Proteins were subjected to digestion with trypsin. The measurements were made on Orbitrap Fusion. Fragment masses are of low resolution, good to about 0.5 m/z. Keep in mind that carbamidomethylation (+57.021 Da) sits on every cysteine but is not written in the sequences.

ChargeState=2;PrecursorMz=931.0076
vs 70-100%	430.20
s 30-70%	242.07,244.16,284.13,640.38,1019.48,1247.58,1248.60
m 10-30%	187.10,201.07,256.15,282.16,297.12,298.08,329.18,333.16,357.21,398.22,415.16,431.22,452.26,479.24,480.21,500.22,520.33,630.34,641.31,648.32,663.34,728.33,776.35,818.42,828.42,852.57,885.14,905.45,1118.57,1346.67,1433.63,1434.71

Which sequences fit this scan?
VSIQSVEVNSGLQYLPK
Reliability: 99%

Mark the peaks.
y2	244.16
y3	357.21
y4	520.33
y5	648.32
y7	818.42
y8	905.45
y9	1019.48
y10	1118.57
y11	1247.58
y12	1346.67
y13	1433.63
b2	187.10
y5-H2O	630.34
b3-H2O	282.16
y11 M+1	1248.60
y13 M+1	1434.71

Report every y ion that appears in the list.
y2, y3, y4, y5, y7, y8, y9, y10, y11, y12 and y13.